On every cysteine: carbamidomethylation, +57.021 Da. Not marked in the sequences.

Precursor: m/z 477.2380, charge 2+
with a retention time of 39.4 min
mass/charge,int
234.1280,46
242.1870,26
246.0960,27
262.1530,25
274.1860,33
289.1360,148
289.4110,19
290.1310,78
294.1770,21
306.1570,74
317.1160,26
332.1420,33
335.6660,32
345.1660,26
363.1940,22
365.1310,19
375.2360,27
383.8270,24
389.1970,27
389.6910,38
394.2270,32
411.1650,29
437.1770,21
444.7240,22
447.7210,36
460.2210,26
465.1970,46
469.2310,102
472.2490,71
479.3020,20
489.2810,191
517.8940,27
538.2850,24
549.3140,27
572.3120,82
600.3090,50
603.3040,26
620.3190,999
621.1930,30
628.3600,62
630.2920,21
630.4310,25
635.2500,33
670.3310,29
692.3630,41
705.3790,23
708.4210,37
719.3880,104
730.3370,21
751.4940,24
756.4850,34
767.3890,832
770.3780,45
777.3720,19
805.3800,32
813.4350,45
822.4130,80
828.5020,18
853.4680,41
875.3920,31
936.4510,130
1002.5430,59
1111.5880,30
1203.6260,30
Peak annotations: 262.1530: y2 +SR; 375.2360: y3 +L; 489.2810: y4 +N; 620.3190: y5 +M; 767.3890: y6 +F; 465.1970: b3 +WFM; 472.2490: y4-17
Suggested sequence: WFMNLSR
Confidence: firm, 99%
Modified residues: none | Bonds covered: 5 of 6 | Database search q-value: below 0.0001 | Residues the ladder does not order: S6-R7

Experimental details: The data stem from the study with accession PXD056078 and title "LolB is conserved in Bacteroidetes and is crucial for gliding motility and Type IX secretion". The sample material stems from Flavobacterium johnsoniae. Digestion protease: trypsin. MS/MS acquired on timsTOF Pro.